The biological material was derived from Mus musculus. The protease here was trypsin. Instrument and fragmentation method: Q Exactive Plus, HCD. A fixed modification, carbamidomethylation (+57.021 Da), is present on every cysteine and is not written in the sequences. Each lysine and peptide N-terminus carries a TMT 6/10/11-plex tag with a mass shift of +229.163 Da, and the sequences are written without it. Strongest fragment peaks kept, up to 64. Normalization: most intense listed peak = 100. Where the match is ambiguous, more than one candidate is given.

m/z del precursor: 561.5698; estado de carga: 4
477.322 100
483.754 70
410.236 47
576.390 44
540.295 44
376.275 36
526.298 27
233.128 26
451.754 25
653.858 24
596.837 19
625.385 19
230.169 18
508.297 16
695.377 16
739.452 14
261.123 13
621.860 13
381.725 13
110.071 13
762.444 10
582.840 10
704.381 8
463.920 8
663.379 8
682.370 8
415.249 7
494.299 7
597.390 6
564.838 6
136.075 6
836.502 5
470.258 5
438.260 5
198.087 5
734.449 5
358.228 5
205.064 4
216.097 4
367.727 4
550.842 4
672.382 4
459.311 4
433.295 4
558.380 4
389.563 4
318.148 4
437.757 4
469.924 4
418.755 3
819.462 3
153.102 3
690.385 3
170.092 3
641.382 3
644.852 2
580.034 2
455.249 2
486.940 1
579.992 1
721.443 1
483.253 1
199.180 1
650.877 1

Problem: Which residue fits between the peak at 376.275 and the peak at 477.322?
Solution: The step is 101.047; threonine (T) has residue mass 101.048 and matches it.

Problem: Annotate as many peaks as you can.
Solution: 110.071 H immonium, 136.075 Y immonium, 198.087 int. NT-H2O, 205.064 int. GM(+15.99), 216.097 int. NT, 230.169 intact tag, 233.128 int. PY-CO, 261.123 int. PY, 318.148 int. GM(+15.99)L, 358.228 b1, 376.275 y1, 381.725 b5++, 410.236 b6++, 415.249 b2, 418.755 y5++, 459.311 y2-H2O, 477.322 y2, 483.754 b7++, 526.298 y7++, 540.295 b8++, 558.380 y3-H2O, 576.390 y3, 582.840 y8++, 596.837 b9++, 597.390 a4, 625.385 b4, 644.852 b10-H2O++, 653.858 b10++, 695.377 b11-H2O++, 704.381 b11++, 721.443 y4-H2O, 734.449 a5, 739.452 y4, 762.444 b5, 819.462 b6, 836.502 y5

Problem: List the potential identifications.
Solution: QGPLHGM(+15.99)LINTPYVTK [99%]

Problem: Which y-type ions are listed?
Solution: y1, y2, y3, y4, y5, y7 and y8.

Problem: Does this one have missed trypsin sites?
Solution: Zero missed sites.

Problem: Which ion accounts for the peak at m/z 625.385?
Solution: m/z 625.385 corresponds to b4, i.e. the first 4 residues (QGPL), charge 1+.

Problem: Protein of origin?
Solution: Acetyl-CoA carboxylase 1 (Acaca, Q5SWU9), residues 1564 to 1579.